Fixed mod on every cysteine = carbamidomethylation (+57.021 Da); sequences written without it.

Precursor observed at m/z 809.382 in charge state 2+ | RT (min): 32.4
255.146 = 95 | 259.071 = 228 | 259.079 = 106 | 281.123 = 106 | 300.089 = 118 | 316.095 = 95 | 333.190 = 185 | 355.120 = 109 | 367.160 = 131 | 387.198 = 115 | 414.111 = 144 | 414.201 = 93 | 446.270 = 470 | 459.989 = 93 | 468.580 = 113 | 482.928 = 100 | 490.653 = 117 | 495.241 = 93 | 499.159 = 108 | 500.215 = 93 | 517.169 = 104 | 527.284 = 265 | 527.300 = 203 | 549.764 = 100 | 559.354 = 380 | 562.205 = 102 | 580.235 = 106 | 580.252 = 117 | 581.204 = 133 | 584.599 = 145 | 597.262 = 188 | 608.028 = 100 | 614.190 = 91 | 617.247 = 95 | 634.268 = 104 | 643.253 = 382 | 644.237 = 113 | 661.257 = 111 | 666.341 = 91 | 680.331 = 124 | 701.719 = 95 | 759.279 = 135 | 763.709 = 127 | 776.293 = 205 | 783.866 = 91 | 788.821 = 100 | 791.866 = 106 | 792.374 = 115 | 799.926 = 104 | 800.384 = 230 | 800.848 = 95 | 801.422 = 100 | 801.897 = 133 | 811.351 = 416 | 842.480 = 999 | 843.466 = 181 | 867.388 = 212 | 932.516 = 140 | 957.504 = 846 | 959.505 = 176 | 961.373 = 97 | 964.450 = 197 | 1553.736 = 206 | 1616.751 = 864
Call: EM[Oxidation]GNNVDPDAILASR
Probability: 90%
Could also be: none in contention
Theoretical neutral mass: 1616.7464 Da
Intensity explained: 38%
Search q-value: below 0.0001
Measured neutral mass: 1616.749 Da
Order not shown by the fragments: E1-V6, P8-A10, A13-R15
Peak identities: 259.071 [b2-H2O] | 316.095 [b3-H2O] | 333.190 [y3] | 446.270 [y4] | 559.354 [y5] | 597.262 [b6-CH4SO] | 643.253 [b6-H2O] | 644.237 [b6-NH3] | 661.257 [b6] | 776.293 [b7] | 800.384 [parent-H2O²⁺] | 842.480 [y8] | 957.504 [y9]

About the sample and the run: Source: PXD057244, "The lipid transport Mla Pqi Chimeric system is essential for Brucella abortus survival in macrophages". Organism of origin: Brucella abortus. Experimental condition: material: cell lysate; extract: Strep-tag affinity pull-down of MpcA (MagStrep XT beads). Digestion protease: trypsin. Recorded on timsTOF Pro.